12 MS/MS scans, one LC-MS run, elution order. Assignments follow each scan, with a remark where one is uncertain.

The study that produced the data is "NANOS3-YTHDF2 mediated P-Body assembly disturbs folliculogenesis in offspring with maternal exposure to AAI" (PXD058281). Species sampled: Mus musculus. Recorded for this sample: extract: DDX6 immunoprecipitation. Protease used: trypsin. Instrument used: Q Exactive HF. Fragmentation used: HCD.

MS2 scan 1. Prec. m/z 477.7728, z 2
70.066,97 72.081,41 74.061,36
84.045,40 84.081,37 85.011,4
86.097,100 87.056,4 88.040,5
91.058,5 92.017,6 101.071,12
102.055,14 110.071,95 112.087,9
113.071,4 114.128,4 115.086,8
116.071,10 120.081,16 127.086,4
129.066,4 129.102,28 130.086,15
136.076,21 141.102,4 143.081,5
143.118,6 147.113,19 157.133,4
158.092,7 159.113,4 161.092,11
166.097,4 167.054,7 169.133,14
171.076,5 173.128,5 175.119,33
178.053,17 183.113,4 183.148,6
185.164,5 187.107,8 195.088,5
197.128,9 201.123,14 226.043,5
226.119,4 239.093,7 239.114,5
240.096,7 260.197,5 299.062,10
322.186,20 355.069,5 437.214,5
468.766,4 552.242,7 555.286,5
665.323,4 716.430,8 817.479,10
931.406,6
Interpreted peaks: y1 +R 175.119, y6 716.430, y7 +T 817.479, b2 +HT 239.114, y1-NH3 158.092, prec-H2O++ 468.766, Imm-V 72.081, Imm-T 74.061, Imm-E-H2O 84.045, Imm-L/I 86.097, Imm-E 102.055, Imm-H 110.071, Imm-R-NH3 112.087
ID: HTSELVLR (prob. 45%) or HTRQTRR (prob. 5%)
The fragments do not clearly separate these candidates.

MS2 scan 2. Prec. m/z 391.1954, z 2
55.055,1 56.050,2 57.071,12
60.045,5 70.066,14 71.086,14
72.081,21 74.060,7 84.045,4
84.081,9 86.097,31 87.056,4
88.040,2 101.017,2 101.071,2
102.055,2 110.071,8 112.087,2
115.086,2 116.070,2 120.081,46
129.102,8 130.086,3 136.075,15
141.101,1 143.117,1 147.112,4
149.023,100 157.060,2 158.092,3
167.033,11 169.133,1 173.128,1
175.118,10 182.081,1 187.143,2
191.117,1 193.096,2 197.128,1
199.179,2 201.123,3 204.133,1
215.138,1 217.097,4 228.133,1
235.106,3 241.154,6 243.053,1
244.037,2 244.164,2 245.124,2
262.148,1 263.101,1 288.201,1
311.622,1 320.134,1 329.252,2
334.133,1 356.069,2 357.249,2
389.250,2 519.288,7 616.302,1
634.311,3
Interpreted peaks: y1 +R 175.118, y2 +S 262.148, y5 +SGL 519.288, y6 +D 634.311, b2 +FD 263.101, y1-NH3 158.092, y2-NH3 245.124, y6-H2O 616.302, a2 235.106, Imm-S 60.045, Imm-L/I 86.097, Imm-D 88.040, Imm-R-NH3 112.087, Imm-F 120.081
ID: FDSGLSR (prob. 85%)

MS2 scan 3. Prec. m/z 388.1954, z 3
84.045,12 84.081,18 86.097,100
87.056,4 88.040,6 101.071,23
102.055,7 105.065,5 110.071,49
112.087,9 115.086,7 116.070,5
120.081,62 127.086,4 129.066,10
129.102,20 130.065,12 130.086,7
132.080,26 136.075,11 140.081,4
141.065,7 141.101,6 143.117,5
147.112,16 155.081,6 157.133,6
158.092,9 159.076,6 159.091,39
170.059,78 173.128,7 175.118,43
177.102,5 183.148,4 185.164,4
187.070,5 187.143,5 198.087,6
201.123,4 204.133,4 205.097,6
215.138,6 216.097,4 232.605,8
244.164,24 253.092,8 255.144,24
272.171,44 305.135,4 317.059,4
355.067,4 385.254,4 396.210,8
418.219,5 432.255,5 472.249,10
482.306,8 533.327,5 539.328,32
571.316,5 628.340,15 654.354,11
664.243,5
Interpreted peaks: y1 +R 175.118, y2 +P 272.171, y3 +L 385.254, y4 +P 482.306, y5 +G 539.328, y6 +D 654.354, y7++ +H 396.210, y1-NH3 158.092, y2-NH3 255.144, b6-NH3 664.243, int(GP-CO) 127.086, int(GP) 155.081, int(HD) 253.092, Imm-Q-NH3 84.045, Imm-L/I 86.097, Imm-D 88.040, Imm-Q 101.071, Imm-H 110.071, Imm-R-NH3 112.087, Imm-W 159.091
ID: WGQHDGPLPR (prob. 99%)

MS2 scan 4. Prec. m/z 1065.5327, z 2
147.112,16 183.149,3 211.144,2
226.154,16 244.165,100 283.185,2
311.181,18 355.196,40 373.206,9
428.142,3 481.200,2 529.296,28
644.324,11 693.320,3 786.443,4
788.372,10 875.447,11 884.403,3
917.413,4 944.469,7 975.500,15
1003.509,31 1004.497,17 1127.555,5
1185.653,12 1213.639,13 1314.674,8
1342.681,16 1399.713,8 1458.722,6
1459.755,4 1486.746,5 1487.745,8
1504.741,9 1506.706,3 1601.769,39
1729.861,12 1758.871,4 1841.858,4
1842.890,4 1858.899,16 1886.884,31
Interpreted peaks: y1 +K 147.112, y2 +P 244.165, y3 +E 373.206, y5 +GV 529.296, y6 +D 644.324, y8 +GS 788.372, y9 +E 917.413, y11 +PI 1127.555, b3 +GPR 311.181, b8 875.447, b9 +Q 1003.509, b11 +PI 1213.639, b12 +E 1342.681, b13 +G 1399.713, b14 +S 1486.746, b15 +D 1601.769, b18 +GVE 1886.884, y2-H2O 226.154, y3-H2O 355.196, a3 283.185, a11 1185.653, a18 1858.899, int(PI-CO) 183.149, int(PI) 211.144, b14 M+1 1487.745
ID: GPRPPNQQQPIEGSDGVEPK (prob. 99%)

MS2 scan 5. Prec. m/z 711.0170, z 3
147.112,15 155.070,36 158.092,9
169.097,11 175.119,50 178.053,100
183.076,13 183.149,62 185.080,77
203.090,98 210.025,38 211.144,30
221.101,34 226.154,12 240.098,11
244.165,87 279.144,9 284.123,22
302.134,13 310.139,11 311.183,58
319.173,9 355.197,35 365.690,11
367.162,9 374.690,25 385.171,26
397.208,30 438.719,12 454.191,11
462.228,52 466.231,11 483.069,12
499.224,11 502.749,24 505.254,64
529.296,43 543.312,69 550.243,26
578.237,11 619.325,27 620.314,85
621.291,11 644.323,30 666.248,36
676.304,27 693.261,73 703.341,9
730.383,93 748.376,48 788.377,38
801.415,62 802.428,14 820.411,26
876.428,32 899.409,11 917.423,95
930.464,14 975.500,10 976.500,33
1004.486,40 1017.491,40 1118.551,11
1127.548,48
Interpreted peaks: no assignments
ID: none found

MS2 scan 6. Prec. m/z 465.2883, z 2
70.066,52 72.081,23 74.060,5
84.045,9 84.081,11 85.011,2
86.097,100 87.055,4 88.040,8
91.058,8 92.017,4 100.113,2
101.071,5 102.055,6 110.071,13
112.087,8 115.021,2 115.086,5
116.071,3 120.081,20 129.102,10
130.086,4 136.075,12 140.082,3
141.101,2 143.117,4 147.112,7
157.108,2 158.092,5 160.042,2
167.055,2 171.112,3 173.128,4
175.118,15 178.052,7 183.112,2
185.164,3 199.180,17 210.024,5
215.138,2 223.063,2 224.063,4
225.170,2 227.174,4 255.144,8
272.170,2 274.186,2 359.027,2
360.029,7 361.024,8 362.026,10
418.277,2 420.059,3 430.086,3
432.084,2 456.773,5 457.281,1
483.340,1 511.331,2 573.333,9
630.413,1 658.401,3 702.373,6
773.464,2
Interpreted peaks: y1 +R 175.118, y2 +P 272.170, b4 511.331, b5 +F 658.401, y1-H2O 157.108, y1-NH3 158.092, y2-NH3 255.144, a1 101.071, a4 483.340, a5 630.413, prec-NH3++ 456.773, int(LL-CO) 199.180, int(LL) 227.174, Imm-P 70.066, Imm-Q-NH3 84.045, Imm-L/I 86.097, Imm-R-NH3 112.087, Imm-F 120.081
ID: QLLRFPR (prob. 75%)

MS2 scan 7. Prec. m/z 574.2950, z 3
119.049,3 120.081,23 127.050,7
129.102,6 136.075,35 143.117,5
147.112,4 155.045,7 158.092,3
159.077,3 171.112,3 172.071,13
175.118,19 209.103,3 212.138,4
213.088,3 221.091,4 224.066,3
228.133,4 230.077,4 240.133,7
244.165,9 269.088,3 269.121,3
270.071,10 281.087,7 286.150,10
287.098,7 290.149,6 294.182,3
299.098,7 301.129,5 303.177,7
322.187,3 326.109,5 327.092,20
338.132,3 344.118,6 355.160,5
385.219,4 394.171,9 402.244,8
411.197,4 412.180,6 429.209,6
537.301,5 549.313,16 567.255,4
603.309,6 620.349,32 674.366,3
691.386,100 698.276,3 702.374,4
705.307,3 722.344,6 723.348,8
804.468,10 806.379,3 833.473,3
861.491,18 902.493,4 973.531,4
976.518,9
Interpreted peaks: no assignments
ID: no confident match

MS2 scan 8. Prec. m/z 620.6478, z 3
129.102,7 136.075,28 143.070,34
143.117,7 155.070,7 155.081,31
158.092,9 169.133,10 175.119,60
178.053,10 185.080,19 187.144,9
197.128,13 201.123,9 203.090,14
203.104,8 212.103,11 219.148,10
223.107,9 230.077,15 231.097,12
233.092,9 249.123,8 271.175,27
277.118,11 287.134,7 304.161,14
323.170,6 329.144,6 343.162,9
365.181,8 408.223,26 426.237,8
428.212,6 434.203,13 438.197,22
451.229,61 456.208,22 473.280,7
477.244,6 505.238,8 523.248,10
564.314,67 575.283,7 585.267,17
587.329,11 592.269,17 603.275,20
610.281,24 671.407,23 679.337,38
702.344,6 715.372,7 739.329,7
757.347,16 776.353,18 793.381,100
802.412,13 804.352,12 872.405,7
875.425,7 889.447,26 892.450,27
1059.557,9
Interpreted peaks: y1 +R 175.119, y4 +GQL 473.280, y5 +N 587.329, y6 +Q 715.372, y7 +S 802.412, y8 +S 889.447, y10 +GL 1059.557, b2 +TE 231.097, y1-NH3 158.092, y2-NH3 271.175, y8-NH3 872.405, b5-H2O 523.248, a2 203.104
ID: TENPVIM(+15.99)GLSSQNGQLR (prob. 99%)

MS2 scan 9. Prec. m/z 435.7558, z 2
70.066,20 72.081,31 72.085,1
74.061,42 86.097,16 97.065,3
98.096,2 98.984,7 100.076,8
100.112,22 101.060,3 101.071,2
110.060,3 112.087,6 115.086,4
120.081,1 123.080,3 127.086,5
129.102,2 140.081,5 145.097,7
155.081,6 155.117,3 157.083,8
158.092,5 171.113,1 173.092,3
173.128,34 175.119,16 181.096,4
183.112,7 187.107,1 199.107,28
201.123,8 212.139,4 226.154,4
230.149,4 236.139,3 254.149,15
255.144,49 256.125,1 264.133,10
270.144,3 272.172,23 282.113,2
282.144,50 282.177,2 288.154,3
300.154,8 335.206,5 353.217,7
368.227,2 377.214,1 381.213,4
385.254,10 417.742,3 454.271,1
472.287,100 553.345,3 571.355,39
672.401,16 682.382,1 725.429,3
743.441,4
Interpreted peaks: no assignments
ID: none found

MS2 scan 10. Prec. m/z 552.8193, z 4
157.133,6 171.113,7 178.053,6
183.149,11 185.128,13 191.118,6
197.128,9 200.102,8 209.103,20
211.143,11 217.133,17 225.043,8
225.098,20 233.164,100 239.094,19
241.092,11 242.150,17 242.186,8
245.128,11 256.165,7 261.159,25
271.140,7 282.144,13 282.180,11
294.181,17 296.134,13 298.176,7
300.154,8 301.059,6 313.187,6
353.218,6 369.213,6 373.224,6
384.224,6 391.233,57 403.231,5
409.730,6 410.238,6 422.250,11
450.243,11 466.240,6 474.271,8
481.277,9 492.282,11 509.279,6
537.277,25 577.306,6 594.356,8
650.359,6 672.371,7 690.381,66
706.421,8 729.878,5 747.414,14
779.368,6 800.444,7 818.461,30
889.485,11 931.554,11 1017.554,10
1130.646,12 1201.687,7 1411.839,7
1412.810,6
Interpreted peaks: y2 +FK 294.181, y3 +P 391.233, y4 +T 492.282, y6 +PT 690.381, y7 +K 818.461, y8 +L 931.554, y10 +AQ 1130.646, y11 +A 1201.687, y13 +PL 1411.839, y13++ 706.421, b2 +FL 261.159, b4 +AA 403.231, y3-H2O 373.224, y4-H2O 474.271, y6-H2O 672.371, a2 233.164, int(LA-CO) 157.133, int(AV) 171.113, int(PL-CO) 183.149, int(LA) 185.128, int(AQ) 200.102, int(AH) 209.103, int(PL) 211.143, int(PF-CO) 217.133, int(HS) 225.098, int(QL) 242.150, int(LK) 242.186, int(PF) 245.128, int(LAA) 256.165, int(AAQ) 271.140, int(PTT-H2O) 282.144, int(PLA) 282.180, int(AHS) 296.134, int(SPL) 298.176, int(PTT) 300.154, int(AQL) 313.187, int(PLAA) 353.218, int(SPLA) 369.213, int(LAAQ) 384.224, int(PLAAQ) 481.277, int(PLAAQL) 594.356
ID: FLAAVAHSPLAAQLKPTTPFK (prob. 99%)

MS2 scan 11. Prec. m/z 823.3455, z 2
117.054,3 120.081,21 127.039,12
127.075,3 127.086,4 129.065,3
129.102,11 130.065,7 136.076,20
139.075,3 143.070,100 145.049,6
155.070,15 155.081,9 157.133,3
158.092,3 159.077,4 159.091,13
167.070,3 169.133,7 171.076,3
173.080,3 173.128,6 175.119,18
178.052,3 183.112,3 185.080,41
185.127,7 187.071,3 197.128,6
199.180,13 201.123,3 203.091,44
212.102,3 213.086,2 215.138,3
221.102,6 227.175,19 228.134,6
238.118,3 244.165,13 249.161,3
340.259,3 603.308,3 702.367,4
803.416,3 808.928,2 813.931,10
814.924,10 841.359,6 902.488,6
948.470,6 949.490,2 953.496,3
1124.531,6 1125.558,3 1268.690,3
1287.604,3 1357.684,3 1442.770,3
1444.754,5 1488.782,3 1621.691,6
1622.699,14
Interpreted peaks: no assignments
ID: unassigned

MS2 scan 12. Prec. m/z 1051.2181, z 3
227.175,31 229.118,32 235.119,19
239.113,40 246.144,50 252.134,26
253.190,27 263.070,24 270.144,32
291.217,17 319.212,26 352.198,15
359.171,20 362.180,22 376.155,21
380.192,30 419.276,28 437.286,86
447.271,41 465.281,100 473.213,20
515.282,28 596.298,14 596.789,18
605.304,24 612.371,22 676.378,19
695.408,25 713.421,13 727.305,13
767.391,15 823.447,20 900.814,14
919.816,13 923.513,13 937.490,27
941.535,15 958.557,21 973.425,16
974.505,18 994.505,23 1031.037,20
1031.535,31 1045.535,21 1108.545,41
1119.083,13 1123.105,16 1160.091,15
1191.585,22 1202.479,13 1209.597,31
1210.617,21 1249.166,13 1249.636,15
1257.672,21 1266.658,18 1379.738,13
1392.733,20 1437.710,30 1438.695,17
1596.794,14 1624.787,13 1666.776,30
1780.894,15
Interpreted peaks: no assignments
ID: unassigned